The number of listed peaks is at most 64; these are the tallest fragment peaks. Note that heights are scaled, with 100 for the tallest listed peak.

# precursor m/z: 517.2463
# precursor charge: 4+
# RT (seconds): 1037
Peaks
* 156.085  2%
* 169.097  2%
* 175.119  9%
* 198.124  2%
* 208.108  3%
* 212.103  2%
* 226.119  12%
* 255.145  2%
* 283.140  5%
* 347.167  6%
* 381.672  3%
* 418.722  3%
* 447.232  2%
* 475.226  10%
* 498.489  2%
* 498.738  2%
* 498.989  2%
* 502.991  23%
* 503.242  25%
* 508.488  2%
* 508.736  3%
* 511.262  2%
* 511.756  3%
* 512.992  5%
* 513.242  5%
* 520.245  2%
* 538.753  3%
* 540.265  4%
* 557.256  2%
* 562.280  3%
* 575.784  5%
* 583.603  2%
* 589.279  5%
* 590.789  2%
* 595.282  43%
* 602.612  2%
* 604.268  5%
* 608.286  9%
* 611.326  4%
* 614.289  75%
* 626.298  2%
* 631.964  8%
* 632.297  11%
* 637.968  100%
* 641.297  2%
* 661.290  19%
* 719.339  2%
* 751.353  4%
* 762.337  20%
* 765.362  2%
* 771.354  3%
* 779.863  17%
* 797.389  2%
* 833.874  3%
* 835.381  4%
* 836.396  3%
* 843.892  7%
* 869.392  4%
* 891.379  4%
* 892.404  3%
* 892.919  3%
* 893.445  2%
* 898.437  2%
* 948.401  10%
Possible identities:
- GPAGPQGPRGDKGETGEQGDR [confident, 99%]
Modified residues: none
Elemental formula: C82H132N30O33
Calculated mass: 2064.9573 Da
Error: -0.6 ppm
Explained intensity: 80%
Bonds covered: 16 of 20
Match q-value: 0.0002
Protein: Collagen alpha-1(I) chain (COL1A1, P02452)
Protein positions: 1085-1105
Species: Homo sapiens
Measured neutral mass: 2064.956 Da
Residues whose order the peaks leave open: P8-D11, G19-D20
What each peak is:
  169.10 internal-PA
  175.12 y1
  198.12 a3
  208.11 b3-H2O
  226.12 b3
  255.15 a4
  283.14 b4
  347.17 y3
  381.67 y7^2
  475.23 y4
  502.99 y20^4
  503.24 y20^4 isotope
  512.99 precursor-NH3^4
  513.24 precursor-NH3^4 isotope
  520.25 y15^3
  538.75 y10^2
  595.28 y17^3
  604.27 y5
  611.33 internal-PRGDKG
  614.29 y18^3
  637.97 y19^3
  661.29 y6
  751.35 y14^2
  762.34 y7
  771.35 y15-NH3^2
  779.86 y15^2
  835.38 y16-NH3^2
  843.89 y16^2
  891.38 y8
  948.40 y9

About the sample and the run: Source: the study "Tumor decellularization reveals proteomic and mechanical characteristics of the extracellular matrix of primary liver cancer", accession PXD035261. The sample was taken from Homo sapiens. The study characterizes the extracellular matrix of primary liver cancers (hepatocellular carcinoma and cholangiocarcinoma) by decellularizing tumor and adjacent liver tissue and profiling the matrix proteome, alongside mechanical testing. Tumor and adjacent non-tumor matrix scaffolds from patients were analyzed by label-free proteomics, some with repeat injections. Digestion was done with trypsin. Fragmentation was carried out by HCD, with Orbitrap Fusion Lumos as the instrument.